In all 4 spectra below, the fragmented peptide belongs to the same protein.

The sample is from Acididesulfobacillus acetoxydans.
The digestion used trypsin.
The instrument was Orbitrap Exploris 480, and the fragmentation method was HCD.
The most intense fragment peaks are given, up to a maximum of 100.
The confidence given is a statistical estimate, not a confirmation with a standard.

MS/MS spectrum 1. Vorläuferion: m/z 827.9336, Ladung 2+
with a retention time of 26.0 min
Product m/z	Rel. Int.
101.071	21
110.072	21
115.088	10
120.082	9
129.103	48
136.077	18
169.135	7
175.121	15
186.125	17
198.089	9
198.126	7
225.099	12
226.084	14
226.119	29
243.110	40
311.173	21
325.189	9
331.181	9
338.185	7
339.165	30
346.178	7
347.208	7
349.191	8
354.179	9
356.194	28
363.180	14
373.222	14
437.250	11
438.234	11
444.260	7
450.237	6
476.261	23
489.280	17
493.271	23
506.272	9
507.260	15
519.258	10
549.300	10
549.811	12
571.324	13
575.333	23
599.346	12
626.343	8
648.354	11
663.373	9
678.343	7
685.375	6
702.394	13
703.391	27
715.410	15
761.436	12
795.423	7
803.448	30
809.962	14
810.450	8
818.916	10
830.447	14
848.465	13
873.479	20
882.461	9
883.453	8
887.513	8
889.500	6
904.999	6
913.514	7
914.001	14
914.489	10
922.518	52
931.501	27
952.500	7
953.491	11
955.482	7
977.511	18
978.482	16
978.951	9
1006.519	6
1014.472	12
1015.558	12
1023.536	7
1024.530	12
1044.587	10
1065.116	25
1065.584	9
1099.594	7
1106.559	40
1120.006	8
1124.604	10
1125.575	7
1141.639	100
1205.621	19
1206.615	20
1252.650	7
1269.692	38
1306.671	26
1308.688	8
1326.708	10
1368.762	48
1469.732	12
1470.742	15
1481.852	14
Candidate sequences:
* GKYTVEFDLTQPTR: almost certain, 99%
Ions assigned: 101.071 = Imm-Q | 120.082 = Imm-F | 136.077 = Imm-Y | 175.121 = y1 | 186.125 = b2 | 331.181 = b3-H2O | 349.191 = b3 | 356.194 = y3-NH3 | 373.222 = y3 | 450.237 = b4 | 549.300 = b5 | 678.343 = b6 | 715.410 = y6 | 818.916 = precursor-H2O^2 | 830.447 = y7 | 977.511 = y8 | 1106.559 = y9 | 1205.621 = y10 | 1206.615 = y10 isotope | 1306.671 = y11 | 1469.732 = y12 | 1470.742 = y12 isotope
Likely interfering peptide: QNIVSVPQHIVQPLQTNVTVNR (3+, m/z 828.80): 243.110 = b2 | 489.280 = y4 | 702.394 = y6 | 931.501 = y8 | 1044.587 = y9 | 1141.639 = y10 | 1269.692 = y11 | 1368.762 = y12 | 1481.852 = y13

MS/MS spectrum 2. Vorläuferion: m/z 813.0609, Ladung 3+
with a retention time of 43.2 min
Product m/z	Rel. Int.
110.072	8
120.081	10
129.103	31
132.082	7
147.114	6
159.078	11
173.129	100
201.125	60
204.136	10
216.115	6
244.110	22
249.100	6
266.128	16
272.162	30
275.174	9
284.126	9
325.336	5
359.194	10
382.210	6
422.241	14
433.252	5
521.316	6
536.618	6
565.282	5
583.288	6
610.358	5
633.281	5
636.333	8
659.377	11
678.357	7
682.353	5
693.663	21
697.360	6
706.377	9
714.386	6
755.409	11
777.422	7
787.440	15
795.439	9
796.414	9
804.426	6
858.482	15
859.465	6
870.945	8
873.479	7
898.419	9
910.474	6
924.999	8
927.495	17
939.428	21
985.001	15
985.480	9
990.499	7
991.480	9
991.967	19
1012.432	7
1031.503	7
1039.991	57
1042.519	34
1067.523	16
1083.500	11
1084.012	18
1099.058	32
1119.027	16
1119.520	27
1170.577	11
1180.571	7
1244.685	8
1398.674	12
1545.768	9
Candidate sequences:
* SIASPGESYFSMIKGMDDVFAGK: almost certain, 99%
Ions assigned: 120.081 = Imm-F | 129.103 = y1-H2O | 147.114 = y1 | 159.078 = internal-AS | 173.129 = a2 | 201.125 = b2 | 204.136 = y2 | 272.162 = b3 | 275.174 = y3 | 284.126 = internal-PGE | 359.194 = b4 | 422.241 = y4 | 521.316 = y5 | 636.333 = y6 | 898.419 = y16^2 | 939.428 = y9 | 1039.991 = y19^2 | 1067.523 = y10 | 1083.500 = y20^2 | 1119.027 = y21^2 | 1119.520 = y21^2 isotope | 1398.674 = y13 | 1545.768 = y14

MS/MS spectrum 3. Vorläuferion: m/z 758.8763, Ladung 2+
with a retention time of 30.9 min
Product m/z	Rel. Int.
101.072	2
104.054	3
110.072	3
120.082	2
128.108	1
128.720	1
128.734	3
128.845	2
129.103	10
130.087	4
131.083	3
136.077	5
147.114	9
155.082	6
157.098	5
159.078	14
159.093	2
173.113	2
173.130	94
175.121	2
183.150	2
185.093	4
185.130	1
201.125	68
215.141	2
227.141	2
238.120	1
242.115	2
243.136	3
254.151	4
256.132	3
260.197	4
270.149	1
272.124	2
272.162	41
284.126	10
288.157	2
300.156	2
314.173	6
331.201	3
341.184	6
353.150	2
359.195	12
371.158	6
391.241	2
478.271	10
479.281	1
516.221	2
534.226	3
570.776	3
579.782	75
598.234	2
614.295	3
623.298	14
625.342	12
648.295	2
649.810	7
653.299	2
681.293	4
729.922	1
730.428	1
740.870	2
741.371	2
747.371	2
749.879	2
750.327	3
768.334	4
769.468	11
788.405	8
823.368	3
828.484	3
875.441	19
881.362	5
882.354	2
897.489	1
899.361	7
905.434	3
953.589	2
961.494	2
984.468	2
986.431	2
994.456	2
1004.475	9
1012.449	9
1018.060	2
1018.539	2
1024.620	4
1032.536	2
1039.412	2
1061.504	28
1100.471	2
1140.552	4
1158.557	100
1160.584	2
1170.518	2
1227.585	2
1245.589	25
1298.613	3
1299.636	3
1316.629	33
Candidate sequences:
* SIASPGESYFSMIK: almost certain, 99%
Ions assigned: 104.054 = Imm-M | 120.082 = Imm-F | 129.103 = y1-H2O | 130.087 = y1-NH3 | 131.083 = internal-AS-CO | 136.077 = Imm-Y | 147.114 = y1 | 155.082 = internal-PG | 157.098 = internal-SP-CO | 159.078 = internal-AS | 173.130 = a2 | 185.093 = internal-SP | 185.130 = internal-IA | 201.125 = b2 | 238.120 = internal-ASP-H2O | 242.115 = internal-SPG | 254.151 = b3-H2O | 256.132 = internal-ASP | 260.197 = y2 | 272.162 = b3 | 284.126 = internal-PGE | 331.201 = a4 | 341.184 = b4-H2O | 359.195 = b4 | 371.158 = internal-SPGE | 391.241 = y3 | 478.271 = y4 | 534.226 = internal-PGESY | 570.776 = y10-H2O^2 | 579.782 = y10^2 | 614.295 = y11-H2O^2 | 623.298 = y11^2 | 625.342 = y5 | 649.810 = y12-H2O^2 | 681.293 = internal-PGESYF | 788.405 = y6 | 875.441 = y7 | 1004.475 = y8 | 1061.504 = y9 | 1140.552 = y10-H2O | 1158.557 = y10 | 1227.585 = y11-H2O | 1245.589 = y11 | 1298.613 = y12-H2O | 1316.629 = y12

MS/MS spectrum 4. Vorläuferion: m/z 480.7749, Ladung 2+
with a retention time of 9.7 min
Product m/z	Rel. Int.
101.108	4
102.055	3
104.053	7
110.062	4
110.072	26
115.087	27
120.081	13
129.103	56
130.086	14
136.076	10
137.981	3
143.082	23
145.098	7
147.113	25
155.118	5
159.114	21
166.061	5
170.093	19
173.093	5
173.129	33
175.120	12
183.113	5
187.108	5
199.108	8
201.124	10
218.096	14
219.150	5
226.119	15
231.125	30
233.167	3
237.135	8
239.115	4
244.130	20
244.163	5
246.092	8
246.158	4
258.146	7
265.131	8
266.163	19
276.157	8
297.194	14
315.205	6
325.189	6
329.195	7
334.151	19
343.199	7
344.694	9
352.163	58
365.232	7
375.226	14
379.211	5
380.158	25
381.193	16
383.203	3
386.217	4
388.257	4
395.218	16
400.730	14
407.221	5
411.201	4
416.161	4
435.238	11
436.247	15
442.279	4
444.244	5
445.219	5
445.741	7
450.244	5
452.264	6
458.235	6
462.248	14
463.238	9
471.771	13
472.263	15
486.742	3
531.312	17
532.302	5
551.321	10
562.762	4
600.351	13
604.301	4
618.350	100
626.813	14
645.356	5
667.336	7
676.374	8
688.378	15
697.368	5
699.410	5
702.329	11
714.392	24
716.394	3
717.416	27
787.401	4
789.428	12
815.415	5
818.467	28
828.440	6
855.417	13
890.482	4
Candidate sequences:
* AATVSGVVEK: almost certain, 99%
Ions assigned: 101.108 = Imm-K | 102.055 = Imm-E | 115.087 = a2 | 129.103 = y1-H2O | 130.086 = y1-NH3 | 143.082 = b2 | 147.113 = y1 | 226.119 = b3-H2O | 244.130 = b3 | 258.146 = y2-H2O | 266.163 = y5^2 | 276.157 = y2 | 315.205 = a4 | 325.189 = b4-H2O | 343.199 = b4 | 375.226 = y3 | 400.730 = y8-H2O^2 | 436.247 = y9-H2O^2 | 471.771 = precursor-H2O^2 | 472.263 = precursor-NH3^2 | 531.312 = y5 | 618.350 = y6 | 699.410 = y7-H2O | 717.416 = y7 | 818.467 = y8

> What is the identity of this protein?
Heme-binding protein A (DEACI_2838, A0A8S0Y3K4).

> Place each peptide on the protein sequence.
SIASPGESYFSMIK (145-158), SIASPGESYFSMIKGMDDVFAGK (145-167), AATVSGVVEK (168-177), GKYTVEFDLTQPTR (178-191).

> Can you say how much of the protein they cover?
They cover 8% of the protein, 47 of its 564 residues.